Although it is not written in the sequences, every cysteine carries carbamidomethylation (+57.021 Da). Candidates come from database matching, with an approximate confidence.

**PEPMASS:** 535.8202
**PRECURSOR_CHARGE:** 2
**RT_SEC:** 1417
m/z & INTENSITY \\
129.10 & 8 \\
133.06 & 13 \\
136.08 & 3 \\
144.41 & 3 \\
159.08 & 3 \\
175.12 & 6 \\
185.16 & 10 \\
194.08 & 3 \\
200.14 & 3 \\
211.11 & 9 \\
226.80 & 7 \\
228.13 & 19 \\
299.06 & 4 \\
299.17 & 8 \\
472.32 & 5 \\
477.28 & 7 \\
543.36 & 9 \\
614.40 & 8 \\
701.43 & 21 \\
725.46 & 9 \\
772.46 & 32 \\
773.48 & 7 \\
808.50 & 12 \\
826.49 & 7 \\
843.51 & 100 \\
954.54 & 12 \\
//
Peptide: VQAASAAALLR
How sure: almost certain, 99%
Also possible: none close
Modifications: none; Formula: C46H83N15O14; Theoretical neutral mass: 1069.6244 Da; Precursor mass error: +1.4 ppm; Matched intensity: 74%; Measured neutral mass: 1069.626 Da; Order not fixed by the main ion series: V1-Q2, A8-L10
Assigned peaks: 159.08 [AS internal], 175.12 [y1], 200.14 [a2], 211.11 [b2-NH3], 228.13 [b2], 299.17 [b3], 472.32 [y4], 477.28 [y10-H2O²⁺], 543.36 [y5], 614.40 [y6], 701.43 [y7], 772.46 [y8], 843.51 [y9], 954.54 [y10-NH3]

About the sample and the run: Digestion enzyme: trypsin. Instrument: Orbitrap Exploris 240.